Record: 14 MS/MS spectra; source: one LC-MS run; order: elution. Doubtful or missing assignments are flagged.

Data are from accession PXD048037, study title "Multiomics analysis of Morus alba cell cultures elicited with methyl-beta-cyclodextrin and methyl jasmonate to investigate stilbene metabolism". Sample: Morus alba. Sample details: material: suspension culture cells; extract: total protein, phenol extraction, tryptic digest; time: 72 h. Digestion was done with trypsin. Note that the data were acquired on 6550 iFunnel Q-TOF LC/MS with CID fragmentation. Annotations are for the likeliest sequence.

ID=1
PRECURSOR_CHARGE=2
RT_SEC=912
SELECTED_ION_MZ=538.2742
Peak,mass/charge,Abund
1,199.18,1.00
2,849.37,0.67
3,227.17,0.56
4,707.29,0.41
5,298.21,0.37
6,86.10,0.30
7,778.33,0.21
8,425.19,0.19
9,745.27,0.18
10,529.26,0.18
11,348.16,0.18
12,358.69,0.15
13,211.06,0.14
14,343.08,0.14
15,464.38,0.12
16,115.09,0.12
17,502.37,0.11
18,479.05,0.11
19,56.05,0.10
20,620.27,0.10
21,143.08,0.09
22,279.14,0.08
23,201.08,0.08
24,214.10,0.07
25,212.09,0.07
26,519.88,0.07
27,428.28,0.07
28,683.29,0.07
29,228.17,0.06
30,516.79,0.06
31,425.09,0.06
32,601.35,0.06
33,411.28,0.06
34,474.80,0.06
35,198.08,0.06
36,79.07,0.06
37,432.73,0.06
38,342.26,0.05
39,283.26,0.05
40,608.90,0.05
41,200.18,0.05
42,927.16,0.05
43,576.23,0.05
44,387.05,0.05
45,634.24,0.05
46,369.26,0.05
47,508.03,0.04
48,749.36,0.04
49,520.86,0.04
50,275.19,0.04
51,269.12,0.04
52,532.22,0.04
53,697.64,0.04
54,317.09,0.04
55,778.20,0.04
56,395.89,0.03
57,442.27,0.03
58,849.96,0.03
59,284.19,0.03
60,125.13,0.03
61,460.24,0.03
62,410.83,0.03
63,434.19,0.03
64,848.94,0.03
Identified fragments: 434.19: y4; 620.27: y6; 707.29: y7; 778.33: y8; 849.37: y9; 425.19: y9^2+; 227.17: b2; 298.21: b3; 369.26: b4; 199.18: a2; 529.26: precursor-H2O^2+; 86.10: immonium L/I
Proposed peptides: {"LIAASGESGDR": "near certain, 98%"}

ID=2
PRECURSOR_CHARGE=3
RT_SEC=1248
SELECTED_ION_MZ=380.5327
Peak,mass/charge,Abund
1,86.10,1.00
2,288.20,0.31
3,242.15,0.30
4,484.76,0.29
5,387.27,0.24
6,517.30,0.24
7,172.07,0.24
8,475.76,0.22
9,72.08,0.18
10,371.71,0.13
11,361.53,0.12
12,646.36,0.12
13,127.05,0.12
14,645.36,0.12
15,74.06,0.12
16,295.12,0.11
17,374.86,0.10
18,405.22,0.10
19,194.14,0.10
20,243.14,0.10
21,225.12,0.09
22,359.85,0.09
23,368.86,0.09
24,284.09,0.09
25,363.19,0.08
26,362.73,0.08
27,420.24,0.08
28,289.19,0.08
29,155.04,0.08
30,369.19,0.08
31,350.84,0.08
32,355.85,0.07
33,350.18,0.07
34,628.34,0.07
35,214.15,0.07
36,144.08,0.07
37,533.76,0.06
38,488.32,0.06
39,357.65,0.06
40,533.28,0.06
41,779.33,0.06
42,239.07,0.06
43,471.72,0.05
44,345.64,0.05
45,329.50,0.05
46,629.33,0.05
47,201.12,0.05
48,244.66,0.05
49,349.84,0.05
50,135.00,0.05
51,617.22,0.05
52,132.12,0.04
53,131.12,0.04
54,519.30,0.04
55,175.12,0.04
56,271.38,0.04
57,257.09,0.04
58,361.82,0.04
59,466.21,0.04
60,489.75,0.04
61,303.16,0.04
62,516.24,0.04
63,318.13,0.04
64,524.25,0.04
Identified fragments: 175.12: y1; 288.20: y2; 387.27: y3; 488.32: y4; 244.66: y4^2+; 362.73: y6^2+; 420.24: y7^2+; 484.76: y8^2+; 172.07: b2; 475.76: y8-H2O^2+; 533.28: y9-NH3^2+; 155.04: b2-NH3; 284.09: b3-NH3; 318.13: b6-NH3^2+; 144.08: a2; 374.86: precursor-NH3^3+; 201.12: internal VT; 72.08: immonium V; 74.06: immonium T; 86.10: immonium L/I
Proposed peptides: {"GNEDHVTVIR": "near certain, 99%"}

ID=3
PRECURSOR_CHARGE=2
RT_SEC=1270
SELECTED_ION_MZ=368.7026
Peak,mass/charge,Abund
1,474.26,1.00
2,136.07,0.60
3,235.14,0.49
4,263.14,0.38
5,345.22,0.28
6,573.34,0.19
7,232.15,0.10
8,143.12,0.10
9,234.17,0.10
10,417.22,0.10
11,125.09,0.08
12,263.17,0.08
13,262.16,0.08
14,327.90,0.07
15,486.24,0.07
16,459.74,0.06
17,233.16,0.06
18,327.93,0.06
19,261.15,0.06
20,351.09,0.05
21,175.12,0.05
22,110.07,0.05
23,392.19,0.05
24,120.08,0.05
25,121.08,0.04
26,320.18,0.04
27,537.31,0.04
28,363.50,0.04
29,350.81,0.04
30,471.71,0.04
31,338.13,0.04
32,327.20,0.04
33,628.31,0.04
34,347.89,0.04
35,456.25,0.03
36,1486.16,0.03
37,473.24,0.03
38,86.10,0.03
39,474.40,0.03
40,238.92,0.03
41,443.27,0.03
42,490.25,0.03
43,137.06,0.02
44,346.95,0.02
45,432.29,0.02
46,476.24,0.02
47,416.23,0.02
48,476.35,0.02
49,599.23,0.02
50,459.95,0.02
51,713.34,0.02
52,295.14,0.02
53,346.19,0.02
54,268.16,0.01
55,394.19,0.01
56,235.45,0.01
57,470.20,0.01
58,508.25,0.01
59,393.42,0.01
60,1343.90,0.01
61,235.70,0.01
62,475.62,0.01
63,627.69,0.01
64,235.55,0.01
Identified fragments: 261.15: y3; 474.26: y5; 573.34: y6; 263.14: b2; 476.24: b4; 235.14: a2; 136.07: immonium Y
Proposed peptides: {"YVNVGGK": "toss-up, 60%", "other": "toss-up, 40%"}

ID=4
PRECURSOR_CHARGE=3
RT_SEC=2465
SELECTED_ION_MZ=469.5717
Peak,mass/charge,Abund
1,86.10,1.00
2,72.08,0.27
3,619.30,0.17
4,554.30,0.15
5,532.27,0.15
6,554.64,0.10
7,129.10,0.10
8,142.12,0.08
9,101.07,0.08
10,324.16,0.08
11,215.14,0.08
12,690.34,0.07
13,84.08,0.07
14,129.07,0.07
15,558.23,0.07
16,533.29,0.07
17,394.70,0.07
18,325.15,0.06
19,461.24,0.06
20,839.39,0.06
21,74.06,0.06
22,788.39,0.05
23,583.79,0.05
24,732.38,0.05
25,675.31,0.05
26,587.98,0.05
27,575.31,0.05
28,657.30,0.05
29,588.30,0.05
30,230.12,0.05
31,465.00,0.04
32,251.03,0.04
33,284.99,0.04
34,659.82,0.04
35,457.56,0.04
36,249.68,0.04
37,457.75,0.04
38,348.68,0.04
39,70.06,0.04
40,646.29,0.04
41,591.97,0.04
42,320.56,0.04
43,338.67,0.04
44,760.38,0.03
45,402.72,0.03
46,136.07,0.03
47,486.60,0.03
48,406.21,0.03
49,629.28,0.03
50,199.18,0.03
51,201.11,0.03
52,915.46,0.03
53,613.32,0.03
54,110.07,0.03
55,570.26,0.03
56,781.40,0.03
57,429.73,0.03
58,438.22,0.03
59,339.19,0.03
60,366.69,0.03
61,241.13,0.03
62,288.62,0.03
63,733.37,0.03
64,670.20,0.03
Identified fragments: 74.06: y1^2+; 532.27: y5; 619.30: y6; 732.38: y7; 129.07: b2; 675.31: b8; 788.39: b9; 129.10: y1-H2O; 659.82: y14-NH3^2+; 558.23: b7-H2O; 657.30: b8-H2O; 101.07: a2; 72.08: immonium V; 86.10: immonium L/I
Proposed peptides: {"AGGTMTGVLSAANEK": "very likely, 90%"}

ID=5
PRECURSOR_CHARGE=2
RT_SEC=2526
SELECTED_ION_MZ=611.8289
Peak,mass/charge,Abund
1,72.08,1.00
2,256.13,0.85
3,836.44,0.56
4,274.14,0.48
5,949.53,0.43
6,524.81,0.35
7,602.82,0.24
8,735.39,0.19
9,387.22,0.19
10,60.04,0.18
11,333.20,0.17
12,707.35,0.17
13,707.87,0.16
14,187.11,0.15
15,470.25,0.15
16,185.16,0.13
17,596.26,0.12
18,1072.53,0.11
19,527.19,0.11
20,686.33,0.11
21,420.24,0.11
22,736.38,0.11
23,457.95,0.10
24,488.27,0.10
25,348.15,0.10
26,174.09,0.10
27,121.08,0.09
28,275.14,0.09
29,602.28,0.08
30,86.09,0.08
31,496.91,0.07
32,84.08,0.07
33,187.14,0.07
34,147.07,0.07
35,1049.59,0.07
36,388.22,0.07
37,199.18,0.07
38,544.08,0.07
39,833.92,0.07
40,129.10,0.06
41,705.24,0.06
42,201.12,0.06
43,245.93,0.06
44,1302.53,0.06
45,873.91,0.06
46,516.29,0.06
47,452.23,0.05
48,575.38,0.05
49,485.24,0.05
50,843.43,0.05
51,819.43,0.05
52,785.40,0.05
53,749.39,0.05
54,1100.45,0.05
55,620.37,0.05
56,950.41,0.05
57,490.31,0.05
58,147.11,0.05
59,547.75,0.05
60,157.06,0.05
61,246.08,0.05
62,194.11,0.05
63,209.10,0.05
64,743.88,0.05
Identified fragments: 147.11: y1; 420.24: y4; 620.37: y6; 735.39: y7; 836.44: y8; 949.53: y9; 524.81: y10^2+; 274.14: b3; 387.22: b4; 488.27: b5; 516.29: y10-NH3^2+; 157.06: b2-H2O; 256.13: b3-H2O; 470.25: b5-H2O; 686.33: b7-H2O; 785.40: b8-H2O; 60.04: a1; 147.07: a2; 602.82: precursor-H2O^2+; 187.11: internal SV; 72.08: immonium V
Proposed peptides: {"SSVLTDTVSSVK": "near certain, 99%"}

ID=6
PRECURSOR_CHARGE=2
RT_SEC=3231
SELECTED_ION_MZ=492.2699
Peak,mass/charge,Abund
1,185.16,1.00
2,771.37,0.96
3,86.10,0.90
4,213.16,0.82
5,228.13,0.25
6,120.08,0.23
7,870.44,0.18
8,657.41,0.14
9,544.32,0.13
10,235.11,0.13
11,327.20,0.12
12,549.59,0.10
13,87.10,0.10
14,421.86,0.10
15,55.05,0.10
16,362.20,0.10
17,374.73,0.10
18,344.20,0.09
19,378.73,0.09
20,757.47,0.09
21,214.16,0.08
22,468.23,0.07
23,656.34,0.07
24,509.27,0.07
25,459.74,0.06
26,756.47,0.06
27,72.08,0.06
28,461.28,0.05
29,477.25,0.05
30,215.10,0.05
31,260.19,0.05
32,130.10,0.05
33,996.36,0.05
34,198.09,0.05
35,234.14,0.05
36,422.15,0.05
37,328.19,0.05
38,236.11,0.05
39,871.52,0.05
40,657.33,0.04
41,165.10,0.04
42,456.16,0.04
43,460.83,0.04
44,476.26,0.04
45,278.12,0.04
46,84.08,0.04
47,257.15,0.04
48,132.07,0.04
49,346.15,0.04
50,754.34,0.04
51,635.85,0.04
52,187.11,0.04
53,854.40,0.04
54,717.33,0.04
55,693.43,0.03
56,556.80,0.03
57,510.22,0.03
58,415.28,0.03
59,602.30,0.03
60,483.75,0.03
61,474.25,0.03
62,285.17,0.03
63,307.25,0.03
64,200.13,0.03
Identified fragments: 234.14: y2; 362.20: y3; 509.27: y4; 656.34: y5; 771.37: y6; 870.44: y7; 213.16: b2; 328.19: b3; 344.20: y3-H2O; 754.34: y6-NH3; 185.16: a2; 483.75: precursor-NH3^2+; 72.08: immonium V; 86.10: immonium L/I; 120.08: immonium F; 87.10: immonium L/I isotope
Proposed peptides: {"IVDFFQSK": "very likely, 90%"}
Likely also present: LNVLGNVVR (2+), giving 228.13: b2; 327.20: b3; 544.32: y5; 657.41: y6; 756.47: y7

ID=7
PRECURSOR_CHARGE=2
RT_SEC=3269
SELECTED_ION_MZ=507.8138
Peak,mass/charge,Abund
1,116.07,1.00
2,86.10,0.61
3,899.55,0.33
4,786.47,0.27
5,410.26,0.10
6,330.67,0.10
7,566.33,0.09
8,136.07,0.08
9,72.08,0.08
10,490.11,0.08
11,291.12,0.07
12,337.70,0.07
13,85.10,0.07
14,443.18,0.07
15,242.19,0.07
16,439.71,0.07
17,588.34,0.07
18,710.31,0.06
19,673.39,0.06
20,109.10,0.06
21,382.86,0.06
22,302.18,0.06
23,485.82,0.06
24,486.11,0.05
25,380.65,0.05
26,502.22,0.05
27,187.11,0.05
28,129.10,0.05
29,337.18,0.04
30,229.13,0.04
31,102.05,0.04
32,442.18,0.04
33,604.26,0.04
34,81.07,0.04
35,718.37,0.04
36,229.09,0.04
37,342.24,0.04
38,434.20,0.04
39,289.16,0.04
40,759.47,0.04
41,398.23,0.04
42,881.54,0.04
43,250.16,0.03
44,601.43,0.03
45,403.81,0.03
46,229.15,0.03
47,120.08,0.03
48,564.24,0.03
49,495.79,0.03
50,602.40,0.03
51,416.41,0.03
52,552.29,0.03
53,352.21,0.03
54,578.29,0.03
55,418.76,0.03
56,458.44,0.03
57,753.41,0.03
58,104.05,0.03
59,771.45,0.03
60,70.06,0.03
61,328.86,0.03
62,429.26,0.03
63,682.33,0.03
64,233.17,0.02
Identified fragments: 116.07: y1; 229.15: y2; 342.24: y3; 673.39: b7; 786.47: b8; 899.55: b9; 881.54: b9-H2O; 187.11: internal SV; 70.06: immonium P; 72.08: immonium V; 86.10: immonium L/I
Proposed peptides: {"KTTGSVVLIP": "very likely, 90%"}

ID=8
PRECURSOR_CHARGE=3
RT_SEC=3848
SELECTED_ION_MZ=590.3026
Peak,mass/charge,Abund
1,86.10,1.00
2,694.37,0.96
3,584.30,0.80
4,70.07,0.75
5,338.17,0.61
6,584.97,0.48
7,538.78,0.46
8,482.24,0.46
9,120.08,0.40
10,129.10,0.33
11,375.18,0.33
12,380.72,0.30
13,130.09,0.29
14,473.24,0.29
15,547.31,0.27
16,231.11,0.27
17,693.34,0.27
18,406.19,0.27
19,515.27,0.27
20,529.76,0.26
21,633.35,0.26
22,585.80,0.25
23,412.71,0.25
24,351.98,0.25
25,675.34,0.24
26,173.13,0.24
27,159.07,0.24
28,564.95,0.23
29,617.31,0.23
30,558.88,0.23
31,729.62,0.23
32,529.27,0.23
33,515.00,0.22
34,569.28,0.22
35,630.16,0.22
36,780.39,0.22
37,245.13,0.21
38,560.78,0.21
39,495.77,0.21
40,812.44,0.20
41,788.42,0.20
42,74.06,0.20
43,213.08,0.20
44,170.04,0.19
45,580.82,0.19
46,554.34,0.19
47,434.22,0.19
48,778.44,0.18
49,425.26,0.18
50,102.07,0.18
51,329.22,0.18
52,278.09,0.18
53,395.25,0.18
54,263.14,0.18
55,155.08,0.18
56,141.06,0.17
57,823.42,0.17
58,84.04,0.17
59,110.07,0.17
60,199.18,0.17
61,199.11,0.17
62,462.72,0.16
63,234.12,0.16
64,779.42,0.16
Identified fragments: 74.06: y1^2+; 434.22: y4; 547.31: y5; 694.37: y6; 823.42: y7; 675.34: b5; 338.17: b5^2+; 788.42: b6; 129.10: y1-H2O; 130.09: y1-NH3; 482.24: y9-H2O^2+; 538.78: y10-H2O^2+; 529.27: b4-NH3; 529.76: b9-NH3^2+; 584.30: precursor-H2O^3+; 86.10: immonium L/I; 120.08: immonium F
Proposed peptides: {"FLREELGTEFLTGEK": "very likely, 90%"}

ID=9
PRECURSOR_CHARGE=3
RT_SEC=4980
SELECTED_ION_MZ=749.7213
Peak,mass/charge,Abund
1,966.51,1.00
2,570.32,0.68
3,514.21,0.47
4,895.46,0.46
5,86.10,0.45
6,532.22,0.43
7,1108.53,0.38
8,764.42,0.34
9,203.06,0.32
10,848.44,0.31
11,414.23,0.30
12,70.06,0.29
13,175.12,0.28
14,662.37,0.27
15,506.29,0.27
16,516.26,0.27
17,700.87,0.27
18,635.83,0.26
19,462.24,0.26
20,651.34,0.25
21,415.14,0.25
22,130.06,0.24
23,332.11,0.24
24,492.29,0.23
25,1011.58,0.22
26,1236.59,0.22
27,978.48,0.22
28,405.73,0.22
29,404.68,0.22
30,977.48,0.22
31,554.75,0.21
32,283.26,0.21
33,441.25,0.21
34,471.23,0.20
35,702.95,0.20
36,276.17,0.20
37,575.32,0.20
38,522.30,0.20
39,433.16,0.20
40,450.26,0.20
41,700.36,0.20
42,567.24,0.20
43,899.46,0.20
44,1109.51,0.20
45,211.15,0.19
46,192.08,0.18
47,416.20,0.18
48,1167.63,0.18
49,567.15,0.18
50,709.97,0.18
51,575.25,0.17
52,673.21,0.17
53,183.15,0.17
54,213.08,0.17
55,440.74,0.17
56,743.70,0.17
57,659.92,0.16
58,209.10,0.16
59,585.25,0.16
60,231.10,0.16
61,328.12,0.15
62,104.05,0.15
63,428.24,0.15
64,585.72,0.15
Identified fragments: 175.12: y1; 276.17: y2; 462.24: y3; 575.32: y4; 662.37: y5; 848.44: y6; 977.48: y7; 1108.53: y8; 1236.59: y9; 209.10: b2; 516.26: b5; 414.23: b8^2+; 1011.58: b10; 506.29: b10^2+; 570.32: b11^2+; 635.83: b12^2+; 700.36: b13^2+; 440.74: b9-H2O^2+; 70.06: immonium P; 86.10: immonium L/I; 104.05: immonium M; 978.48: y7 isotope
Proposed peptides: {"AHAVHPITALQMEWSLWTR": "near certain, 99%"}

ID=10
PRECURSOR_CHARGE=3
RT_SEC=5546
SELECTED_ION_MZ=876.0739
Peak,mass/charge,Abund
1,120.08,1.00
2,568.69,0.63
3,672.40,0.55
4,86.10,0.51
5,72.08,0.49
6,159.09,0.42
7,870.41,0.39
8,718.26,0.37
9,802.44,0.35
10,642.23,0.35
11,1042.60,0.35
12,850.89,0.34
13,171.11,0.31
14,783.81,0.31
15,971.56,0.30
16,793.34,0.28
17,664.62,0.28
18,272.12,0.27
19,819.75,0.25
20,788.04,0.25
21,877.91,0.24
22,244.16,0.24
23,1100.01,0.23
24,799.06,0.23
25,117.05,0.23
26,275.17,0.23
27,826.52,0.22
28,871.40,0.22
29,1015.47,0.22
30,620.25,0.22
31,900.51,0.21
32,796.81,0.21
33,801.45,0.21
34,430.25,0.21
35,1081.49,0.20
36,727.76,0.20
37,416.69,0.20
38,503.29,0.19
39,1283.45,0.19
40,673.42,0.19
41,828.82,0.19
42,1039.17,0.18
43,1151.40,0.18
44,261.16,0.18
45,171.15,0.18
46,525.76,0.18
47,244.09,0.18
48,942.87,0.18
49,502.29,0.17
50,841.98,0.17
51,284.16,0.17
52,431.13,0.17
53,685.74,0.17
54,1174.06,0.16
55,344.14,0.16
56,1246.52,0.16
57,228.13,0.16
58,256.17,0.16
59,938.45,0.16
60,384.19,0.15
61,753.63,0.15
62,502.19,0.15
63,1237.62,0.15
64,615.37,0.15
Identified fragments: 502.29: y4; 615.37: y5; 672.40: y6; 801.45: y7; 900.51: y8; 971.56: y9; 1042.60: y10; 244.09: b2; 1283.45: b11; 72.08: immonium V; 86.10: immonium L/I; 120.08: immonium F
Proposed peptides: {"DQGNC(+57.02)GSC(+57.02)WAFSTIAAVEGINQIK": "very likely, 90%"}

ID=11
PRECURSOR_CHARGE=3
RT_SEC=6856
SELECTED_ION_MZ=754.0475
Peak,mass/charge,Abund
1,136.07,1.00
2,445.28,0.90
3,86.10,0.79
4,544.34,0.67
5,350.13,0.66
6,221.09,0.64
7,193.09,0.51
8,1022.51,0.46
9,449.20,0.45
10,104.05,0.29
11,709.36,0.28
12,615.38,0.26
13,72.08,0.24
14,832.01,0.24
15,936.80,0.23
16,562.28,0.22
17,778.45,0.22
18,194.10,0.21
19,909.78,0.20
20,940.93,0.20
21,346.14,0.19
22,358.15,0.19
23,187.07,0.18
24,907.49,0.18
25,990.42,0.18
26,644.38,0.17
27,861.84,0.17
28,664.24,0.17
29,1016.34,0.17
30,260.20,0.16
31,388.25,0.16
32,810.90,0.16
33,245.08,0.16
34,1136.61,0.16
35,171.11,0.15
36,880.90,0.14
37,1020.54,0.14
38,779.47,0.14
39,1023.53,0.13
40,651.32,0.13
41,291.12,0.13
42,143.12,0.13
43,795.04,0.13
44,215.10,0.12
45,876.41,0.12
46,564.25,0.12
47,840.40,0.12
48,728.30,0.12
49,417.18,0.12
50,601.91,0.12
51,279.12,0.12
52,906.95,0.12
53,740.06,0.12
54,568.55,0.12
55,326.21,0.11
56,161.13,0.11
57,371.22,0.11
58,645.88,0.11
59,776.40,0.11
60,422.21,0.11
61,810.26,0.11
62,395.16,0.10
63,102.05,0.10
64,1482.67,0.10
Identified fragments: 260.20: y2; 388.25: y3; 445.28: y4; 544.34: y5; 615.38: y6; 778.45: y7; 907.49: y8; 1022.51: y9; 776.40: y14^2+; 1020.54: y18^2+; 221.09: b2; 350.13: b3; 449.20: b4; 562.28: b5; 709.36: b6; 840.40: b7; 1482.67: b13; 371.22: y3-NH3; 193.09: a2; 143.12: internal AV-CO; 171.11: internal AV; 279.12: internal FM; 346.14: internal MVD; 72.08: immonium V; 86.10: immonium L/I; 104.05: immonium M; 136.07: immonium Y
Proposed peptides: {"GYEVLFMVDAIDEYAVGQLK": "near certain, 99%"}

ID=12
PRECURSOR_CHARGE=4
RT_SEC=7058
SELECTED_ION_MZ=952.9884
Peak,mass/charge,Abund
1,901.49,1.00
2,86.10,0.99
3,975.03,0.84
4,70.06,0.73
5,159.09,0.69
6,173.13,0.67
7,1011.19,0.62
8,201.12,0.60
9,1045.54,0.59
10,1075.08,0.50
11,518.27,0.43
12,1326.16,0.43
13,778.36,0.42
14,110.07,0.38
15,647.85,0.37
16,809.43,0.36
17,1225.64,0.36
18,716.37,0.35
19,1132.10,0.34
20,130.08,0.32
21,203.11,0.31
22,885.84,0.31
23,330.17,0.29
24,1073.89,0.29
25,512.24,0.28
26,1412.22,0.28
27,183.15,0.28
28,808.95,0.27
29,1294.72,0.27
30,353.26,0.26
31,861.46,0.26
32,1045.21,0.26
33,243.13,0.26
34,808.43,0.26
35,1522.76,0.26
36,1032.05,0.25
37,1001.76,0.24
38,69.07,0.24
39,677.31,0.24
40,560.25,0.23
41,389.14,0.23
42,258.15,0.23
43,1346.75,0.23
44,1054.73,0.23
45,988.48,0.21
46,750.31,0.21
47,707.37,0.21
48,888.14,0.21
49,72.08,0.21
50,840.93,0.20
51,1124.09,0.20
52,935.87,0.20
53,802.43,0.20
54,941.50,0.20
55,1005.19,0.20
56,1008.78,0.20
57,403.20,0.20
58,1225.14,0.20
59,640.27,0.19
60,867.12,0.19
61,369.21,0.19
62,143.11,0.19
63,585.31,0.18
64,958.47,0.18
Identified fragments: 802.43: y7; 1294.72: y13; 647.85: y13^2+; 716.37: y14^2+; 901.49: y17^2+; 975.03: y18^2+; 1075.08: y20^2+; 1132.10: y21^2+; 1225.14: y22^2+; 1326.16: y24^2+; 1011.19: y28^3+; 201.12: b2; 330.17: b3; 677.31: b6; 778.36: b7; 988.48: b9; 1045.54: b10; 1412.22: b26^2+; 707.37: y14-H2O^2+; 512.24: b5-H2O; 173.13: a2; 243.13: internal LE; 258.15: internal GIS; 369.21: internal TPIG; 70.06: immonium P; 72.08: immonium V; 86.10: immonium L/I; 110.07: immonium H; 159.09: immonium W; 1225.64: y22^2+ isotope
Proposed peptides: {"SLEEAFTPIGISDWNSIFWIAHPGGPAILDQVEAK": "very likely, 90%"}

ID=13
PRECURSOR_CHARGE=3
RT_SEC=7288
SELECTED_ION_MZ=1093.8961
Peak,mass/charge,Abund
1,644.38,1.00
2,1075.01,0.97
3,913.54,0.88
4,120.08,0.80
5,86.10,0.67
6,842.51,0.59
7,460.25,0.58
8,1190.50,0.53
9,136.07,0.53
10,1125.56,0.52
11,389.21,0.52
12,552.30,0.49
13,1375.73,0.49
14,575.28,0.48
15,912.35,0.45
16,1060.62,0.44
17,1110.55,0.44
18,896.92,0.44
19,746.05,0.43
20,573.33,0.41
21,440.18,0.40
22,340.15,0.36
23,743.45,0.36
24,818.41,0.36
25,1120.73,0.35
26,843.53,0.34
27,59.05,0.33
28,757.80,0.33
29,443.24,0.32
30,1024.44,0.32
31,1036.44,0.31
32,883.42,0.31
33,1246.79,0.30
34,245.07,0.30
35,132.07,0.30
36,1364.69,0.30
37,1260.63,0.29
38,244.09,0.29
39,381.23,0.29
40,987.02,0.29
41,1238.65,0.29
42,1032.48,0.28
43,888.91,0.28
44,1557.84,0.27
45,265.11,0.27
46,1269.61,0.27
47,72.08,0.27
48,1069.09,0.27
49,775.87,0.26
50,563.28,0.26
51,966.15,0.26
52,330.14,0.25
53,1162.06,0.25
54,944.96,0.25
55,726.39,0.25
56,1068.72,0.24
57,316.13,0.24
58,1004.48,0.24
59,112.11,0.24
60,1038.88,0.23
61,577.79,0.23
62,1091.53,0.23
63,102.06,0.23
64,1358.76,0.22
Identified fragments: 389.21: y3; 460.25: y4; 573.33: y5; 644.38: y6; 743.45: y7; 842.51: y8; 913.54: y9; 1060.62: y10; 1125.56: b11; 563.28: b11^2+; 1238.65: b12; 896.92: b16^2+; 1075.01: b19^2+; 1110.55: b20^2+; 944.96: b17-NH3^2+; 1260.63: b23-NH3^2+; 440.18: internal FYE; 72.08: immonium V; 86.10: immonium L/I; 102.06: immonium E; 120.08: immonium F; 136.07: immonium Y
Proposed peptides: {"AISHAGLEAFQIDFYEINEAFAVVALANQK": "very likely, 90%"}

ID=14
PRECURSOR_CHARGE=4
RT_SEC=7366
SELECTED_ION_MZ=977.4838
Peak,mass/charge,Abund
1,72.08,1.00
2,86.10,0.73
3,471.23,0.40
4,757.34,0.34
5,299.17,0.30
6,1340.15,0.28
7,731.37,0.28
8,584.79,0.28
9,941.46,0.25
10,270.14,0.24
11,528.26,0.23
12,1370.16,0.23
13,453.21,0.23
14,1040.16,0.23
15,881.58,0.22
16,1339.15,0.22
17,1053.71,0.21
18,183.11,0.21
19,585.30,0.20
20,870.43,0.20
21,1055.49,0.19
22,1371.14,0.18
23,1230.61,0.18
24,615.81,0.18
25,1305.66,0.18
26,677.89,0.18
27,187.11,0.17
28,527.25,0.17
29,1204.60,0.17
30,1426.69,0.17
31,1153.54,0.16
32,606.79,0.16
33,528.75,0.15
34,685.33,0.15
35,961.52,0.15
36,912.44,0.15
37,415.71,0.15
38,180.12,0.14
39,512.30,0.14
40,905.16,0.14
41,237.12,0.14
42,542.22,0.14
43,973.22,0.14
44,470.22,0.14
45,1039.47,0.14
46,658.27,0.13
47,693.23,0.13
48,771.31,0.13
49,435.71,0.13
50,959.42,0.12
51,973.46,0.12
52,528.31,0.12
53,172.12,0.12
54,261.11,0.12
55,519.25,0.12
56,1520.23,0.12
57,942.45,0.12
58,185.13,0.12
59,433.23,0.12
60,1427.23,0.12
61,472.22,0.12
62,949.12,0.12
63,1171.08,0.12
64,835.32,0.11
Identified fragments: 731.37: y7; 1230.61: y12; 615.81: y12^2+; 1204.60: y23^2+; 1305.66: y25^2+; 1370.16: y26^2+; 1426.69: y27^2+; 470.22: b5; 527.25: b6; 658.27: b7; 757.34: b8; 870.43: b9; 941.46: b10; 471.23: b10^2+; 1055.49: b11; 528.26: b11^2+; 584.79: b12^2+; 1339.15: b26^2+; 949.12: b28^3+; 606.79: y12-H2O^2+; 519.25: b11-H2O^2+; 973.22: precursor-NH3^4+; 453.21: internal DSHL; 72.08: immonium V; 86.10: immonium L/I
Proposed peptides: {"HAGGFGMVLANLEDSGEELLADSHLLPATMVGQINGDK": "very likely, 90%"}